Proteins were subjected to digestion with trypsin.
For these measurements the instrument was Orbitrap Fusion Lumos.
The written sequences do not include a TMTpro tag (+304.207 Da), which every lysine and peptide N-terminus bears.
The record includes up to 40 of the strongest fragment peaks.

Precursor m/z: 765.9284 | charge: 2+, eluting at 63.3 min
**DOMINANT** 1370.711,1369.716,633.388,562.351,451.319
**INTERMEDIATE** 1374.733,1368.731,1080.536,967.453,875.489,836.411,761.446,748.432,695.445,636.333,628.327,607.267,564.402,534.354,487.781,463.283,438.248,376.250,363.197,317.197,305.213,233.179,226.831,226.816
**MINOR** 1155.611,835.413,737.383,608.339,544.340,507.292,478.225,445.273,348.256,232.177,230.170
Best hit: AMEEAMIK - firm, 99%
Chemical formula: C54[13C]14H117N11[15N]4O19S2
Share of listed intensity explained: 30%
Backbone bonds with an ion: 6 of 7
Residues whose order the peaks leave open: E4-A5
Identified fragments:
| m/z | ion |
|---|---|
| 305.213 | cleaved tag |
| 348.256 | a1 |
| 376.250 | b1 |
| 451.319 | y1 |
| 507.292 | b2 |
| 564.402 | y2 |
| 608.339 | a3 |
| 636.333 | b3 |
| 695.445 | y3 |
| 836.411 | b5 |
| 967.453 | b6 |
| 1080.536 | b7 |
| 1155.611 | y7 |